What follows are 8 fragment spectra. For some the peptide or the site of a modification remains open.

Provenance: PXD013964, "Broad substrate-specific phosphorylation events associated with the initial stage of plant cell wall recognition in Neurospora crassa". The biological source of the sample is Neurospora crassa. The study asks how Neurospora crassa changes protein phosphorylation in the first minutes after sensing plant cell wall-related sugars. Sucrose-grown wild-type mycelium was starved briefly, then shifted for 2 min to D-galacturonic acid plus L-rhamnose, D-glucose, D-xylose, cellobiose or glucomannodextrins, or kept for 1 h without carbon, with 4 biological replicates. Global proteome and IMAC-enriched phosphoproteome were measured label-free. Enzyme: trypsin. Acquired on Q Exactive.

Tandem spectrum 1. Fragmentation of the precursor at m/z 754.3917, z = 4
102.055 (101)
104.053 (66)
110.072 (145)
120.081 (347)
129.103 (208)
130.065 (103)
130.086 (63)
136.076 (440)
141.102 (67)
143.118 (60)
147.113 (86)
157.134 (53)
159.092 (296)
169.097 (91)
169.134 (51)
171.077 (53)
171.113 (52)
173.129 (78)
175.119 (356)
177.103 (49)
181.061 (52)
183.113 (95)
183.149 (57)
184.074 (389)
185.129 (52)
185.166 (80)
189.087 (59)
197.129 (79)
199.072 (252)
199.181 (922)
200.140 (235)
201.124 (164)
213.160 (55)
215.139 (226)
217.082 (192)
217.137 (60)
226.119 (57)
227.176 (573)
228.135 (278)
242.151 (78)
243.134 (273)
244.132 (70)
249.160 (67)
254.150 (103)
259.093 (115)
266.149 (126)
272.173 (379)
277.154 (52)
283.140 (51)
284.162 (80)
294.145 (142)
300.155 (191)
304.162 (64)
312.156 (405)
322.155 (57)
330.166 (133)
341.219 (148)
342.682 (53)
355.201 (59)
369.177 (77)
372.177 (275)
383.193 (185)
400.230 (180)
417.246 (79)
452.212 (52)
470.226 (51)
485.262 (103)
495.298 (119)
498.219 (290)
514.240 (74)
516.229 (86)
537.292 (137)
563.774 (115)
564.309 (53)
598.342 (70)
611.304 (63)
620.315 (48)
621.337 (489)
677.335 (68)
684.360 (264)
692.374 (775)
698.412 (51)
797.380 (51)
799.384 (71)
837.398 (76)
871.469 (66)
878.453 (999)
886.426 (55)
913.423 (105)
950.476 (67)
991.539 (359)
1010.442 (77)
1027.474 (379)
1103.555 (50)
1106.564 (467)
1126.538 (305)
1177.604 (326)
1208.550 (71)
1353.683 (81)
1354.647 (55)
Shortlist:
1. LLIEEIMDKWYLINIVNNDFHQPR with an M+1 precursor (moderate)
2. LLIEEIMDKWYLIN[Deamidated]IVNNDFHQPR (very low)
A deamidated peptide is hard to tell from a heavier isotope of the unmodified one.
Measured neutral mass: 3013.538 Da (M+1 peak)
Identified fragments for the first candidate: 102.055 (E immonium) | 104.053 (M immonium) | 110.072 (H immonium) | 120.081 (F immonium) | 136.076 (Y immonium) | 159.092 (W immonium) | 175.119 (y1) | 199.181 (a2) | 227.176 (b2) | 272.173 (y2) | 341.219 (internal LIN) | 342.682 (y5++) | 372.177 (internal IEE) | 400.230 (y3) | 485.262 (internal LIEE) | 514.240 (y8++) | 537.292 (y4) | 563.774 (y9++) | 598.342 (b5) | 611.304 (y10-H2O++) | 620.315 (y10++) | 677.335 (y11++) | 684.360 (y5) | 799.384 (y6) | 913.423 (y7) | 1010.442 (y8-NH3) | 1027.474 (y8) | 1126.538 (y9) | 1353.683 (y11)

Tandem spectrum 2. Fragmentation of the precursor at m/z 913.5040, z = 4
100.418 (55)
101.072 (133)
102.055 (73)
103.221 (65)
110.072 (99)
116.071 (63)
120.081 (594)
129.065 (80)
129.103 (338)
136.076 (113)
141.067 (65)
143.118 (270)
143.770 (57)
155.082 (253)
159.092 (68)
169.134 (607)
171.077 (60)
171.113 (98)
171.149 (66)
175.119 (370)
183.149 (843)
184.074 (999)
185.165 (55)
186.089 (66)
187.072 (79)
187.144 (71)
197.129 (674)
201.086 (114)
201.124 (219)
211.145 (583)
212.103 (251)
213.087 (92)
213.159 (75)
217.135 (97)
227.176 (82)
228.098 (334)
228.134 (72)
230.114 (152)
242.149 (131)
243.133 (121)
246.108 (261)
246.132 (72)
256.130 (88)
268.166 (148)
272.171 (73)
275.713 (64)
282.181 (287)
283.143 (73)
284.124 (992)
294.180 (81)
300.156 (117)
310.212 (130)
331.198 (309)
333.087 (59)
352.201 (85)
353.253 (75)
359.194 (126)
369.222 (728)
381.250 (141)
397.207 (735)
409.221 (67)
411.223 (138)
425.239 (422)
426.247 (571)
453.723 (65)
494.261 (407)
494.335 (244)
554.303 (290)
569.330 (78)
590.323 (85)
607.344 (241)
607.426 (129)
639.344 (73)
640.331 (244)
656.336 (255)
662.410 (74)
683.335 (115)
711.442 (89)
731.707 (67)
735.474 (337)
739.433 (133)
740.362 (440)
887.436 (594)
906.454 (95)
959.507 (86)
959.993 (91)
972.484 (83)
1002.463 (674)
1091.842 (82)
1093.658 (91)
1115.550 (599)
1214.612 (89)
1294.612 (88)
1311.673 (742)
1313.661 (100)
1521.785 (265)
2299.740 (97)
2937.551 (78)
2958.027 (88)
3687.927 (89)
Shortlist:
1. STGLPLGLLLQPLAETQPGELPIPVLDFGEQGPPR with an M+1 precursor (high)
Mods: none | Measured neutral mass: 3649.987 Da (M+1 peak)
Identified fragments: 101.072 (Q immonium) | 102.055 (E immonium) | 120.081 (F immonium) | 171.077 (b2-H2O) | 175.119 (y1) | 228.098 (b3-H2O) | 246.108 (b3) | 268.166 (internal GLP) | 272.171 (y2) | 282.181 (internal PLA) | 284.124 (internal PGE) | 300.156 (internal GEL) | 310.212 (internal IPV) | 331.198 (a4) | 352.201 (y3-NH3) | 359.194 (b4) | 369.222 (y3) | 381.250 (internal GLPL) | 397.207 (internal PGEL) | 409.221 (y4-NH3) | 411.223 (internal PLAE) | 425.239 (internal PVLD) | 426.247 (y4) | 494.261 (internal PGELP) | 494.335 (internal PLGLL) | 554.303 (y5) | 569.330 (b6) | 607.344 (internal PGELPI) | 640.331 (internal PLAETQ) | 656.336 (y12++) | 683.335 (y6) | 711.442 (a8) | 739.433 (b8) | 740.362 (y7) | 887.436 (y8) | 959.507 (y18++) | 1002.463 (y9) | 1093.658 (b11) | 1115.550 (y10) | 1214.612 (y11) | 1311.673 (y12) | 1521.785 (y14)

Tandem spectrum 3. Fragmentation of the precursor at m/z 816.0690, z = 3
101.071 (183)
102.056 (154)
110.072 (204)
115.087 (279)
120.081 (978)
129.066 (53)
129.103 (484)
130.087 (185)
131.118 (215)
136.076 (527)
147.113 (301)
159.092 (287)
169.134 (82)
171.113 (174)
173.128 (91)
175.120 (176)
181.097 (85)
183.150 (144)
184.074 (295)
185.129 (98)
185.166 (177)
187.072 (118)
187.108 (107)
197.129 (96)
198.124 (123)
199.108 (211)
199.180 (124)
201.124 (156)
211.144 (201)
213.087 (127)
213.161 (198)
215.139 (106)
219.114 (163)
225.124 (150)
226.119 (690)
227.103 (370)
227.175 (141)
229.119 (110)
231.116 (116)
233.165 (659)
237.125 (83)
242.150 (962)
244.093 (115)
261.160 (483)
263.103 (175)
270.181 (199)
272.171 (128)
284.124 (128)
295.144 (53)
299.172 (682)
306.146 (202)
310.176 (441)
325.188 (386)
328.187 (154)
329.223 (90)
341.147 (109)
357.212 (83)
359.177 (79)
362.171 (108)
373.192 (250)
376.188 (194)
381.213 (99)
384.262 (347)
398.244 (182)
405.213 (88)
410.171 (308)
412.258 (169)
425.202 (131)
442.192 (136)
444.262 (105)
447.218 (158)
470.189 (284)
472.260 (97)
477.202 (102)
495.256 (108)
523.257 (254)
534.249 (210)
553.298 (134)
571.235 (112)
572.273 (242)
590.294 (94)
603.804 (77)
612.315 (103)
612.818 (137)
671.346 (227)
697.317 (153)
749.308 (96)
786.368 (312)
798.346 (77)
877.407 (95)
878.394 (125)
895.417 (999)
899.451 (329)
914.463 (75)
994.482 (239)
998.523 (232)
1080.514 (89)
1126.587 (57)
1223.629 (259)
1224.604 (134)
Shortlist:
1. LQMVYTP[Oxidation]EGGEPQVIDVFDYK with an M+2 precursor (moderate)
2. LQM[Oxidation]VYTPEGGEPQVIDVFDYK with an M+2 precursor (very low)
Same sequence; the site is what is uncertain.
Measured neutral mass: 2445.185 Da (M+2 peak)
Identified fragments for the first candidate: 101.071 (Q immonium) | 102.056 (E immonium) | 120.081 (F immonium) | 129.103 (y1-H2O) | 130.087 (y1-NH3) | 136.076 (Y immonium) | 147.113 (y1) | 225.124 (b2-NH3) | 242.150 (b2) | 244.093 (internal EGG) | 284.124 (internal GEP) | 310.176 (y2) | 325.188 (internal PQV) | 328.187 (internal VID) | 341.147 (internal GGEP) | 359.177 (internal QMV) | 362.171 (internal DVF) | 373.192 (b3) | 425.202 (y3) | 444.262 (a4) | 472.260 (b4) | 477.202 (internal DVFD) | 553.298 (internal PQVID) | 572.273 (y4) | 603.804 (y10-NH3++) | 612.315 (y10++) | 612.818 (y10++ M+1) | 671.346 (y5) | 786.368 (y6) | 899.451 (y7) | 998.523 (y8) | 1126.587 (y9) | 1223.629 (y10)

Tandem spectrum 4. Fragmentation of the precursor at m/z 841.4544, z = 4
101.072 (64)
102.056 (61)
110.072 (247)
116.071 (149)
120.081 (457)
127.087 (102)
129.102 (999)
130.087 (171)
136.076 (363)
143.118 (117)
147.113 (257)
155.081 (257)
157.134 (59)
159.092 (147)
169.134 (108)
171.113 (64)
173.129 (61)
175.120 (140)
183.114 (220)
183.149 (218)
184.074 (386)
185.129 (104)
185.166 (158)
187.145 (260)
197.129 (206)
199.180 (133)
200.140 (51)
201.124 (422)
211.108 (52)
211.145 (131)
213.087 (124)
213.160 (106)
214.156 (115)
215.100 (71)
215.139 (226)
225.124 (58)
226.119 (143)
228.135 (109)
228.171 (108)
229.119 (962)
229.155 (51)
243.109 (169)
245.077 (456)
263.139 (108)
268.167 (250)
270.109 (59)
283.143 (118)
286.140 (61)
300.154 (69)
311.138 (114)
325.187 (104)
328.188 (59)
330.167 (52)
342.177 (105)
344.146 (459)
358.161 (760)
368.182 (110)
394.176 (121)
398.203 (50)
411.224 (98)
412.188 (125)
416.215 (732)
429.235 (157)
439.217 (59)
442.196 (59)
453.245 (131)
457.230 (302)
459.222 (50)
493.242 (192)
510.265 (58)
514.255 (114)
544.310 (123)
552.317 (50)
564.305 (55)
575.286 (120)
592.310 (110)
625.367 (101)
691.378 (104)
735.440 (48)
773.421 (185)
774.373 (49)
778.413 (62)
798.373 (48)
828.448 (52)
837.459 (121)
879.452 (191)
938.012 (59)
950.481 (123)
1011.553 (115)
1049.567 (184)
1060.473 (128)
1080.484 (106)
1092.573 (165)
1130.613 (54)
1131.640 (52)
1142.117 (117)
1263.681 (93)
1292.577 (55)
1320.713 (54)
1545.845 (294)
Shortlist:
1. IDEVLGPLNQVYFTVKPQTGIVATSFKPGDK with an M+1 precursor (low)
2. IDEVLGPLN[Deamidated]QVYFTVKPQTGIVATSFKPGDK (very low)
3. IDEVLGPLNQ[Deamidated]VYFTVKPQTGIVATSFKPGDK (very low)
A deamidated peptide is hard to tell from a heavier isotope of the unmodified one.
Measured neutral mass: 3361.788 Da (M+1 peak)
Identified fragments for the first candidate: 101.072 (Q immonium) | 102.056 (E immonium) | 120.081 (F immonium) | 129.102 (y1-H2O) | 130.087 (y1-NH3) | 136.076 (Y immonium) | 147.113 (y1) | 201.124 (a2) | 211.108 (b2-H2O) | 229.119 (b2) | 268.167 (internal LGP) | 270.109 (internal PGD) | 325.187 (internal PLN) | 330.167 (a3) | 342.177 (internal NQV) | 344.146 (internal DEV) | 358.161 (b3) | 394.176 (internal YFT-H2O) | 398.203 (y4-H2O) | 412.188 (internal YFT) | 416.215 (y4) | 429.235 (a4) | 439.217 (b4-H2O) | 453.245 (internal PLNQ) | 457.230 (b4) | 544.310 (y5) | 552.317 (internal PLNQV) | 691.378 (y6) | 773.421 (y15++) | 778.413 (y7) | 828.448 (y16-H2O++) | 837.459 (b8) | 879.452 (y8) | 950.481 (y9) | 1049.567 (y10) | 1092.573 (y20++) | 1142.117 (y21++) | 1320.713 (y13) | 1545.845 (y15)

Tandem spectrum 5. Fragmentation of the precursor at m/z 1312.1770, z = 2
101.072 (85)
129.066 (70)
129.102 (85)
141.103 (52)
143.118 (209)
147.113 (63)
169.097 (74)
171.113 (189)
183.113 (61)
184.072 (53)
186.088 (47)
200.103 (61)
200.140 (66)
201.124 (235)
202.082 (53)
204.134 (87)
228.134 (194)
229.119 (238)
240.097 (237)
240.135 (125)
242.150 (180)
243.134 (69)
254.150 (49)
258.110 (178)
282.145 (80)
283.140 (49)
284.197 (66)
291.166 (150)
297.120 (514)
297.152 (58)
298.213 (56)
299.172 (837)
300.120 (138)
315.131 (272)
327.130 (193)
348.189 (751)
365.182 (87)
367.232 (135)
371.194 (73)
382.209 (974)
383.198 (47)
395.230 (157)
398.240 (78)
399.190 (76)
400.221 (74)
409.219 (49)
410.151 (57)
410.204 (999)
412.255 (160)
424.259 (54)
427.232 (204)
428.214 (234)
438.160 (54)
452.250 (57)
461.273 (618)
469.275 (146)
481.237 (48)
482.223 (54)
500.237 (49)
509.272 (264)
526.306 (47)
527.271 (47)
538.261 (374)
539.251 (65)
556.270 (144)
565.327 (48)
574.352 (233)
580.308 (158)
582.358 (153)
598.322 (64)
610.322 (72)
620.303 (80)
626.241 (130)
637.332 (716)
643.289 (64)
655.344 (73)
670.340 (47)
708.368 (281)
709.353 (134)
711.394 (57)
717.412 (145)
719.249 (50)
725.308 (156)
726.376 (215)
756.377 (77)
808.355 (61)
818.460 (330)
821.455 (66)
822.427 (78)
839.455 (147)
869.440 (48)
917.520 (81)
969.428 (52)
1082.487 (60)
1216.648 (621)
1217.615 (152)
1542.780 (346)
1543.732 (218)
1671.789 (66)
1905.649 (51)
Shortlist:
1. EQGIQVALLEPNDPSDVTE[Methyl]IIGSGK (high)
Mods: methylation on E19 | Measured neutral mass: 2622.339 Da
Identified fragments: 101.072 (Q immonium) | 129.102 (y1-H2O) | 143.118 (internal GI-CO) | 147.113 (y1) | 171.113 (internal GI) | 183.113 (internal VT-H2O) | 184.072 (internal GSG-H2O) | 186.088 (internal QG) | 200.140 (internal QV-CO) | 201.124 (internal VT) | 202.082 (internal GSG) | 204.134 (y2) | 228.134 (internal QV) | 240.097 (b2-H2O) | 242.150 (internal IQ) | 243.134 (internal LE) | 258.110 (b2) | 284.197 (internal VAL) | 291.166 (y3) | 297.120 (b3-H2O) | 298.213 (internal ALL) | 299.172 (internal QGI) | 300.120 (internal DPS) | 315.131 (b3) | 327.130 (internal PND) | 348.189 (y4) | 398.240 (internal GIQV) | 399.190 (internal PSDV) | 400.221 (a4) | 410.204 (b4-H2O) | 412.255 (internal IQVA) | 427.232 (internal QGIQ) | 428.214 (b4) | 461.273 (y5) | 500.237 (internal PSDVT) | 538.261 (b5-H2O) | 539.251 (b5-NH3) | 556.270 (b5) | 574.352 (y6) | 626.241 (internal PNDPSD) | 637.332 (b6-H2O) | 643.289 (internal PSDVTE[Methyl]) | 655.344 (b6) | 708.368 (b7-H2O) | 709.353 (b7-NH3) | 717.412 (y7) | 726.376 (b7) | 818.460 (y8) | 821.455 (b8-H2O) | 822.427 (b8-NH3) | 839.455 (b8) | 917.520 (y9) | 1216.648 (y12) | 1542.780 (y15) | 1671.789 (y16)

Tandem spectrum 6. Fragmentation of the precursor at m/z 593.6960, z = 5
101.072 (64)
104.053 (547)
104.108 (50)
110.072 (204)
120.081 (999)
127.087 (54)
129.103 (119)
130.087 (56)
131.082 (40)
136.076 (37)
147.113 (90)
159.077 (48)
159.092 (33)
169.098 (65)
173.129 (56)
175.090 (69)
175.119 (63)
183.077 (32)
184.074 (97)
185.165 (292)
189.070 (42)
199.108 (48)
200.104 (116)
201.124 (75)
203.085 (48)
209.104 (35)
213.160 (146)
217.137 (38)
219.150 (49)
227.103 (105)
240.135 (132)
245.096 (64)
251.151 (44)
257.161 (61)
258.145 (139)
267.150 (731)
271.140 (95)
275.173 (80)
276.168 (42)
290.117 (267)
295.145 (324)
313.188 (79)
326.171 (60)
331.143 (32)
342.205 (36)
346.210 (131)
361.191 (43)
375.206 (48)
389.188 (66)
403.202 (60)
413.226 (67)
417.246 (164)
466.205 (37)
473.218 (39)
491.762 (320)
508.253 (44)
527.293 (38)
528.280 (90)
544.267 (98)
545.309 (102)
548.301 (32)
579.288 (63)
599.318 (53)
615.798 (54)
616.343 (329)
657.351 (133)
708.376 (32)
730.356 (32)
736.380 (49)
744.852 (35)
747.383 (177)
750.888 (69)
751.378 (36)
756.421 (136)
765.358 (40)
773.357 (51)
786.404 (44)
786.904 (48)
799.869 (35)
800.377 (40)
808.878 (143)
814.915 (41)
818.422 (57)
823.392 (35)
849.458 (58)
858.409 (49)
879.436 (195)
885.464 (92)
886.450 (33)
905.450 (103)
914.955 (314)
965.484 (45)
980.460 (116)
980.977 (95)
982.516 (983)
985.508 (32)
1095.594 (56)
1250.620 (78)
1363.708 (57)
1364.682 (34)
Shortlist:
1. IVEWAHITNADIHAGEAMVSAMAQAAQK with an M+1 precursor (very high)
Mods: none | Measured neutral mass: 2963.444 Da (M+1 peak)
Identified fragments: 101.072 (Q immonium) | 104.053 (M immonium) | 110.072 (H immonium) | 129.103 (y1-H2O) | 130.087 (y1-NH3) | 147.113 (y1) | 159.092 (W immonium) | 185.165 (a2) | 213.160 (b2) | 257.161 (y2-H2O) | 258.145 (y2-NH3) | 271.140 (internal AQA) | 275.173 (y2) | 290.117 (internal SAM) | 331.143 (internal MAQ) | 342.205 (b3) | 346.210 (y3) | 389.188 (internal AMVS) | 417.246 (y4) | 528.280 (b4) | 545.309 (y5) | 599.318 (b5) | 616.343 (y6) | 730.356 (y7-NH3) | 736.380 (b6) | 747.383 (y7) | 750.888 (b13++) | 786.404 (b14++) | 786.904 (b14++ M+1) | 814.915 (b15++) | 818.422 (y8) | 849.458 (b7) | 879.436 (b16++) | 905.450 (y9) | 914.955 (b17++) | 1250.620 (b11) | 1363.708 (b12)

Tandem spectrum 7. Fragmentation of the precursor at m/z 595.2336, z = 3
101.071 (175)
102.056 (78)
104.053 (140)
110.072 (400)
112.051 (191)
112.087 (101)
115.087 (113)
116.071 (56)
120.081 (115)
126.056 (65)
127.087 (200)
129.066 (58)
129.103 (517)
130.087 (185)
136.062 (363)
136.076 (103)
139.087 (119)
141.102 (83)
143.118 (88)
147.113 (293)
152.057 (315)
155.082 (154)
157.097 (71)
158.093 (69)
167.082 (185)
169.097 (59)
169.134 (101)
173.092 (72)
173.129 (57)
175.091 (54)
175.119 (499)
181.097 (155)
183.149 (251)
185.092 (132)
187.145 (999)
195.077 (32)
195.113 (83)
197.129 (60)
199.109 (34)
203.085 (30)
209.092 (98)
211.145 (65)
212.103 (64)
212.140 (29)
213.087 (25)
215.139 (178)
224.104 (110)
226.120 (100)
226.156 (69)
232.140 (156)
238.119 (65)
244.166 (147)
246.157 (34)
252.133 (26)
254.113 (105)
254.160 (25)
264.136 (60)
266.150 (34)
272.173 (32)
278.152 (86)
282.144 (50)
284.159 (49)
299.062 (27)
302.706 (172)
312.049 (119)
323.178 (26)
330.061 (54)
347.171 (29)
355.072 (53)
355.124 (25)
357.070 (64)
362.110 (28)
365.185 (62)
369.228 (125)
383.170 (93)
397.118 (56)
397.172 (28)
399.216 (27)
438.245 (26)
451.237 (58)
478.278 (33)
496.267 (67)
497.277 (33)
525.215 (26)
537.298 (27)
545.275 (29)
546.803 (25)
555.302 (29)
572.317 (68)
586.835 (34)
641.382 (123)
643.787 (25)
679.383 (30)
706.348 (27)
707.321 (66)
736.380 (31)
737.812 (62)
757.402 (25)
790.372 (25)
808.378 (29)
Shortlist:
1. TLS[Phospho]PSSSHTS[Phospho]LC[Carbamidomethyl]SMK with an M+1 precursor (low)
Measured neutral mass: 1782.679 Da (M+1 peak)
Identified fragments: 104.053 (M immonium) | 110.072 (H immonium) | 129.103 (y1-H2O) | 130.087 (y1-NH3) | 147.113 (y1) | 187.145 (a2) | 197.129 (b2-H2O) | 215.139 (b2) | 278.152 (y2) | 284.159 (b3-H3PO4) | 347.171 (y3-H2O) | 365.185 (y3) | 525.215 (y4) | 707.321 (y6-H3PO4)

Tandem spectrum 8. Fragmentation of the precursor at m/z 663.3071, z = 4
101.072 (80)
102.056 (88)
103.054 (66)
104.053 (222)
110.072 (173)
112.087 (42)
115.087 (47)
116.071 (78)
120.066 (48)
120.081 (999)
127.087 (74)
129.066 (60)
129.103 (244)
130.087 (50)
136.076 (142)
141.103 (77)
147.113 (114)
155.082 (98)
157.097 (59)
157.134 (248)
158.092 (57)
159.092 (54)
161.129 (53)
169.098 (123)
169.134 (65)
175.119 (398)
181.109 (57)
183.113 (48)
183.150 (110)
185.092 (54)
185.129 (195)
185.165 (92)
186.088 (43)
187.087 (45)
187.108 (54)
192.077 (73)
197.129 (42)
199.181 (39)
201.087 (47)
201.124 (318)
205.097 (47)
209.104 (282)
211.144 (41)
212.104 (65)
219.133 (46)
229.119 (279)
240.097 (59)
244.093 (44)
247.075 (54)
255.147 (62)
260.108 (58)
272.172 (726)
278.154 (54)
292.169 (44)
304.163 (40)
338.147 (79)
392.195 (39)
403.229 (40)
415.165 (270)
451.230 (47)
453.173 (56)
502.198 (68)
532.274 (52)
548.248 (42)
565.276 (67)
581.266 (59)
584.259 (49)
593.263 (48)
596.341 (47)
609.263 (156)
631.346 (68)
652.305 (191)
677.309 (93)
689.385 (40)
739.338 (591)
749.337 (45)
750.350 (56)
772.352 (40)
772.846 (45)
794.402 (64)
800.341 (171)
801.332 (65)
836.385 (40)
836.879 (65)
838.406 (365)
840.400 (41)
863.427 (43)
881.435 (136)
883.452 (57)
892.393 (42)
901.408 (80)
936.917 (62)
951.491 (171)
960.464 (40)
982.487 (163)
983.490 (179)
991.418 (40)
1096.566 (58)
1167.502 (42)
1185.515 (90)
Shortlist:
1. AHEDGVKETMSPAMDVLVSSNFER with an M+1 precursor (very high)
Mods: none | Measured neutral mass: 2649.199 Da (M+1 peak)
Identified fragments: 102.056 (E immonium) | 104.053 (M immonium) | 110.072 (H immonium) | 112.087 (R-NH3 immonium) | 120.081 (F immonium) | 129.103 (internal GV-CO) | 141.103 (internal PA-CO) | 157.097 (internal GV) | 158.092 (y1-NH3) | 169.098 (internal PA) | 175.119 (y1) | 181.109 (a2) | 185.092 (internal SP) | 187.108 (internal VS) | 209.104 (b2) | 247.075 (internal MD) | 304.163 (y2) | 338.147 (b3) | 415.165 (internal PAMD) | 451.230 (y3) | 453.173 (b4) | 548.248 (y4-NH3) | 565.276 (y4) | 581.266 (a6) | 584.259 (b11-H2O++) | 593.263 (b11++) | 609.263 (b6) | 652.305 (y5) | 677.309 (b13++) | 739.338 (y6) | 800.341 (b15++) | 838.406 (y7) | 951.491 (y8) | 1167.502 (b11-H2O) | 1185.515 (b11)